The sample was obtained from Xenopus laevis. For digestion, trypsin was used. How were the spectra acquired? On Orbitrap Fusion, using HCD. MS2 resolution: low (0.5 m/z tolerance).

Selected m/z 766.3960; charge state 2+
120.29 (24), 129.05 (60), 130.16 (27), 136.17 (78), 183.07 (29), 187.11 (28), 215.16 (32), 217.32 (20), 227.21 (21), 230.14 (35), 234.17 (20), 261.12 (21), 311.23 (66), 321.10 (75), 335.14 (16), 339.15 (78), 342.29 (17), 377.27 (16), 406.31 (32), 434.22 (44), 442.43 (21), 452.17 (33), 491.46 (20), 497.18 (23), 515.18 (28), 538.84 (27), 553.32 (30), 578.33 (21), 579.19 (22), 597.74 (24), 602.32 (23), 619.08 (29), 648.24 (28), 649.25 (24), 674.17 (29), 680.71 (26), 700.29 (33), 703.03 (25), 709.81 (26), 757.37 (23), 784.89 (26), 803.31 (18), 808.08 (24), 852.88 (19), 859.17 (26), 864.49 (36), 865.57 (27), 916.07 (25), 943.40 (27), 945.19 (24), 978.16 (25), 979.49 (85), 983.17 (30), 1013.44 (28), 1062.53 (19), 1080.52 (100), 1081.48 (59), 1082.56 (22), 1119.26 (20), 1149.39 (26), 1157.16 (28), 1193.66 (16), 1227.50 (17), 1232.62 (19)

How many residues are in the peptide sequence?
Its length is 14 residues.

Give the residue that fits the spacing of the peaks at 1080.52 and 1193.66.
The gap equals 113.14 and corresponds to leucine or isoleucine (L/I), which has a residue mass of 113.08.

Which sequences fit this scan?
  [Gln->pyro-Glu]-QNLLTDSETLLSSK (0.99)

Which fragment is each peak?
234.17 y2, 434.22 y4, 648.24 y6, 864.49 y8, 979.49 y9, 1080.52 y10, 1193.66 y11, 339.15 b3, 452.17 b4, 553.32 b5, 129.05 y1-H2O, 1062.53 y10-H2O, 311.23 a3, 321.10 y3 or b3-H2O, 757.37 parent-H2O++, 1081.48 y10 isotope

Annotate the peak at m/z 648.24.
m/z 648.24 is assigned as y6, that is, the last 6 residues (TLLSSK), charge 1+.